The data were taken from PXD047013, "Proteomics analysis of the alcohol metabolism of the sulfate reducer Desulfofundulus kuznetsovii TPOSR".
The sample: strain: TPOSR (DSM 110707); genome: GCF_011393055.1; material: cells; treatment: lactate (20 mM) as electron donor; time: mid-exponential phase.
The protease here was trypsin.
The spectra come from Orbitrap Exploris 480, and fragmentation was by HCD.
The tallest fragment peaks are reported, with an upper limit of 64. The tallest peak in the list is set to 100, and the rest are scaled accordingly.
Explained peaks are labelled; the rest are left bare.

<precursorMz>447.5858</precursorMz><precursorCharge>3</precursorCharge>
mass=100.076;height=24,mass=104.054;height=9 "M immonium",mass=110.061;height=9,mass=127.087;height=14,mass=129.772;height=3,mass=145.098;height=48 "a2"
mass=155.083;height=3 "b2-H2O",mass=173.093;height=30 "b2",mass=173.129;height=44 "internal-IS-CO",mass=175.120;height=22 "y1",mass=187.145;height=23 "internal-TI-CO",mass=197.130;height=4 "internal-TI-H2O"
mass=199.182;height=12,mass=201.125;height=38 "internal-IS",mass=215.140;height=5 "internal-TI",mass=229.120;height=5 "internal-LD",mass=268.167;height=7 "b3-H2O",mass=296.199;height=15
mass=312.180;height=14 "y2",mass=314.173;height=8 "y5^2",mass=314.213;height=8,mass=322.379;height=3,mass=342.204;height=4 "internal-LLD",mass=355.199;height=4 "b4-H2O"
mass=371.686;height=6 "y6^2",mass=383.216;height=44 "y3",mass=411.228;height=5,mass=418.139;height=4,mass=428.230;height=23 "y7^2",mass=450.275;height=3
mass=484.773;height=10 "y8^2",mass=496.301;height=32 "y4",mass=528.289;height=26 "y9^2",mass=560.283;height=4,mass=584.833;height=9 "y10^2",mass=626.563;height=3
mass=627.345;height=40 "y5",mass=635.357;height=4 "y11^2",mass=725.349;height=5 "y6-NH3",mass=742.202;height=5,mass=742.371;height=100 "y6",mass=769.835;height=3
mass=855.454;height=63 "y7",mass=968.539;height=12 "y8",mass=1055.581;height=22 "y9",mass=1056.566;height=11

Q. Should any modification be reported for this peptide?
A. No modification to report.

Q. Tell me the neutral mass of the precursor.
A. 1339.736 Da, found by subtracting 1.00728 from the m/z and multiplying the difference by 3.

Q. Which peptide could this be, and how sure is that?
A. ATISLLDMIAHR
Reliability: confident
Other candidates: none

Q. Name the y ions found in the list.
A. y1, y2, y3, y4, y5, y6, y7, y8, y9, y10 and y11.

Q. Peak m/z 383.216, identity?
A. m/z 383.216 corresponds to y3, i.e. the last 3 residues (AHR), charge 1+.

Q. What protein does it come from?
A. Aldehyde:ferredoxin oxidoreductase (SAMN02745219_01158, A0A1M6EA87, Desulfofundulus thermosubterraneus), residues 382 to 393.